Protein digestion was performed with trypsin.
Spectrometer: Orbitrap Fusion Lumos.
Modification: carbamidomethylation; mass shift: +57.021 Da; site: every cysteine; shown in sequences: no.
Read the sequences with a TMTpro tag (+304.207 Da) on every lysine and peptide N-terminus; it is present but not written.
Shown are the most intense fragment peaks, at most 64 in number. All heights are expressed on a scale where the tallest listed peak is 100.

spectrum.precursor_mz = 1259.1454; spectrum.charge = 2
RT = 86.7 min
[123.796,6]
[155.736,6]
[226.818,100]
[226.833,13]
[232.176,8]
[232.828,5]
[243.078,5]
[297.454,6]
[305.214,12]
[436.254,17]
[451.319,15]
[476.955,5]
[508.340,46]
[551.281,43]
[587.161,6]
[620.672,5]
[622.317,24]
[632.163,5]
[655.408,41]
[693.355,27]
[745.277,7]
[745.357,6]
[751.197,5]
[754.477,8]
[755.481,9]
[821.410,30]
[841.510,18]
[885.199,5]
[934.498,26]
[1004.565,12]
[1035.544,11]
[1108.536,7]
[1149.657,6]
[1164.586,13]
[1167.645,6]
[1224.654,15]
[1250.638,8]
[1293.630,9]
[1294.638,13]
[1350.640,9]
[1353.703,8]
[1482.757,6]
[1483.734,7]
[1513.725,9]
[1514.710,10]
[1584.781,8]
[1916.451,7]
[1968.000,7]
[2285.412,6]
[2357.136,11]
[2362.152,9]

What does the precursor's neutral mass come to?
It comes to 2516.276 Da, via (m/z − 1.00728) × 2.

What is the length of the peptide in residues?
The peptide is 17 residues long.

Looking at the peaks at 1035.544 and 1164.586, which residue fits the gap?
Gap 129.042: glutamate (E), residue mass 129.043.

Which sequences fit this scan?
MDAAQLTEEGYYSVFGK (99%)

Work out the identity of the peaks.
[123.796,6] [none]
[155.736,6] [none]
[226.818,100] [none]
[226.833,13] [none]
[232.176,8] [none]
[232.828,5] [none]
[243.078,5] [none]
[297.454,6] [none]
[305.214,12] [whole tag]
[436.254,17] [b1]
[451.319,15] [y1]
[476.955,5] [none]
[508.340,46] [y2]
[551.281,43] [b2]
[587.161,6] [none]
[620.672,5] [none]
[622.317,24] [b3]
[632.163,5] [none]
[655.408,41] [y3]
[693.355,27] [b4]
[745.277,7] [none]
[745.357,6] [none]
[751.197,5] [none]
[754.477,8] [y4]
[755.481,9] [none]
[821.410,30] [b5]
[841.510,18] [y5]
[885.199,5] [none]
[934.498,26] [b6]
[1004.565,12] [y6]
[1035.544,11] [b7]
[1108.536,7] [none]
[1149.657,6] [none]
[1164.586,13] [b8]
[1167.645,6] [y7]
[1224.654,15] [y8]
[1250.638,8] [precursor-NH3++]
[1293.630,9] [b9]
[1294.638,13] [b9 iso1]
[1350.640,9] [b10]
[1353.703,8] [y9]
[1482.757,6] [none]
[1483.734,7] [none]
[1513.725,9] [b11]
[1514.710,10] [none]
[1584.781,8] [none]
[1916.451,7] [none]
[1968.000,7] [none]
[2285.412,6] [none]
[2357.136,11] [none]
[2362.152,9] [none]